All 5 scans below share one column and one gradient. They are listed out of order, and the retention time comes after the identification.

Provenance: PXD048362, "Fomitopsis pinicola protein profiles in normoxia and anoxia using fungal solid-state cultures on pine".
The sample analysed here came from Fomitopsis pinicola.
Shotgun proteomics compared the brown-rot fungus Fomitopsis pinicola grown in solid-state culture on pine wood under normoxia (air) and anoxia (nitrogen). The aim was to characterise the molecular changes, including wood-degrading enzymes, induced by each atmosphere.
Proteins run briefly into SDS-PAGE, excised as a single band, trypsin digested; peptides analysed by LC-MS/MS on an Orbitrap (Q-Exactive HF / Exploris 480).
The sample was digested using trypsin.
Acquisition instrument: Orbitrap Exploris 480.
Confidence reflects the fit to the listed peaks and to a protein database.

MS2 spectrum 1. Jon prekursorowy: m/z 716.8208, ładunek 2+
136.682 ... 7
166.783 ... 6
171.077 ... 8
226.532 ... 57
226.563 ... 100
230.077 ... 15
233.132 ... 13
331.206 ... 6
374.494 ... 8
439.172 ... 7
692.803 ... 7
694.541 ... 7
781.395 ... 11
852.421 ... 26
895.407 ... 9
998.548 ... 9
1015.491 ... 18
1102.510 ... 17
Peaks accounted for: 230.08: b2, 331.21: y3, 781.40: y7, 852.42: y8, 1015.49: y9, 1102.51: y10
Proposed peptide: DNTSYASSFEGVR
Estimated probability: 0.99
Competing matches: none
RT (min): 49.2

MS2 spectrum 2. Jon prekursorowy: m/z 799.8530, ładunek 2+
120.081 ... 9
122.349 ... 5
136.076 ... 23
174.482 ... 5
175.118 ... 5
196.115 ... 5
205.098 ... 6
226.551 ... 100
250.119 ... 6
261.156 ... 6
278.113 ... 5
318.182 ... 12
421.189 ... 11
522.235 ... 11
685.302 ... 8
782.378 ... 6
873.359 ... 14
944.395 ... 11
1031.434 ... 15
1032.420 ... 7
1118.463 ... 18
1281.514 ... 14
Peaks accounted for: 120.08: Imm-F, 136.08: Imm-Y, 205.10: b2, 261.16: y3, 318.18: b3, 421.19: y4, 522.24: y5, 685.30: y6, 873.36: y8, 944.40: y9, 1031.43: y10, 1118.46: y11, 1281.51: y12
Proposed peptide: FGIYSSAGMYTC[Carbamidomethyl]GGK
Estimated probability: 0.99
Competing matches: none
RT (min): 57.7

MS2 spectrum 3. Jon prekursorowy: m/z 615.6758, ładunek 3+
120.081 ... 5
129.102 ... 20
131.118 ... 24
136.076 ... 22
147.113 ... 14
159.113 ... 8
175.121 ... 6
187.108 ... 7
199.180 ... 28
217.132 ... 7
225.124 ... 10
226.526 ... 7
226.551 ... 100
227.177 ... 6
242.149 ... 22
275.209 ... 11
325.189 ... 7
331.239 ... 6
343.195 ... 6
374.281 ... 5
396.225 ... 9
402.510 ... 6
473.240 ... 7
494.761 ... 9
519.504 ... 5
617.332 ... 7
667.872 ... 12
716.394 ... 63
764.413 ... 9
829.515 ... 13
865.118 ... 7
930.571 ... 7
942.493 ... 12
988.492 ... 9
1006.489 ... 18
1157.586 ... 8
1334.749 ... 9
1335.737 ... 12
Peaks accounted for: 129.10: y1-H2O, 136.08: Imm-Y, 147.11: y1, 225.12: b2-NH3, 242.15: b2, 275.21: y2, 325.19: b3-H2O, 343.20: b3, 374.28: y3, 396.23: b4-H2O, 667.87: y13 2+, 716.39: y14 2+, 829.52: y8, 930.57: y9, 1334.75: y13
Proposed peptide: LQTAPPGSYTGALDVVKK
Estimated probability: 0.99
Competing matches: none
RT (min): 49.2

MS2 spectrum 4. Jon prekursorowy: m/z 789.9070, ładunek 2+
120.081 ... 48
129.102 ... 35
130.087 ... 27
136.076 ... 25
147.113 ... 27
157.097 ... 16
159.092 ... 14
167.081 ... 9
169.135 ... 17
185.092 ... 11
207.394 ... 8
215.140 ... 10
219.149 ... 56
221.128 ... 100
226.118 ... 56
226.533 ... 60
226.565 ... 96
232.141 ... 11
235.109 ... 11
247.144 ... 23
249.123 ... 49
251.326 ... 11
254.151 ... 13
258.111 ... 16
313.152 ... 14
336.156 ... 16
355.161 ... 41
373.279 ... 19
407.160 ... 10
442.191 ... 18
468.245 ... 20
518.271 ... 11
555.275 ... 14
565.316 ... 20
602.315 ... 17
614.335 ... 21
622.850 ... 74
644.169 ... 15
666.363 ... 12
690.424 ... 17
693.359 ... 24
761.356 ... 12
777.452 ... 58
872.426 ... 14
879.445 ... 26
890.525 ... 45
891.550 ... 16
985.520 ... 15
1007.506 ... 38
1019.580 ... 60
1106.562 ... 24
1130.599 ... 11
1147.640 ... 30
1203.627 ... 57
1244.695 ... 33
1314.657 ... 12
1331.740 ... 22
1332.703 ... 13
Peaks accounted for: 120.08: Imm-F, 159.09: Imm-W, 219.15: a2, 232.14: y2, 247.14: b2, 254.15: internal PVG, 602.32: y11 2+, 693.36: y6, 879.45: y7, 1007.51: y9, 1106.56: y10, 1203.63: y11, 1314.66: y12-H2O
Proposed peptide: FVEPVGAWFSQVGR
Estimated probability: 0.99
Competing matches: none
Looks chimeric with: TFSPQEISSMVLIK [z=2] - 147.11: y1, 249.12: b2, 336.16: b3, 373.28: y3, 690.42: y6, 777.45: y7, 1019.58: y9, 1147.64: y10, 1244.70: y11
RT (min): 86.7

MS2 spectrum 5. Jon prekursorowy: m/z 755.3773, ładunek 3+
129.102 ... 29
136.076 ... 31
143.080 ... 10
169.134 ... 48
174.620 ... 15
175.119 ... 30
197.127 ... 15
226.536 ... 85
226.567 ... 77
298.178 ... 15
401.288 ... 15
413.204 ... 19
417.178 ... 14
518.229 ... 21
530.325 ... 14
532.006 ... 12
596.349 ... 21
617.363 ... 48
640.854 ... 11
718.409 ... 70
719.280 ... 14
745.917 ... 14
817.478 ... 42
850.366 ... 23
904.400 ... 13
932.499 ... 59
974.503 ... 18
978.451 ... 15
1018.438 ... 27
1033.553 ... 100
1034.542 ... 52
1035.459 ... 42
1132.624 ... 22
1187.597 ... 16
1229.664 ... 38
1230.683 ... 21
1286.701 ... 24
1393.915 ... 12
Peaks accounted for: 136.08: Imm-Y, 169.13: internal PV-CO, 175.12: y1, 197.13: internal PV, 298.18: internal PVT, 401.29: y3, 413.20: internal PVTD, 417.18: b7-NH3 2+, 518.23: b9 2+, 530.33: y4, 617.36: y5, 718.41: y6, 817.48: y7, 850.37: b7, 932.50: y8, 1018.44: b9-NH3, 1033.55: y9, 1035.46: b9, 1132.62: y10, 1229.66: y11, 1286.70: y12
Proposed peptide: KTDNYNNQGPVTDVTSELIR
Estimated probability: 0.99
Competing matches: none
RT (min): 59.1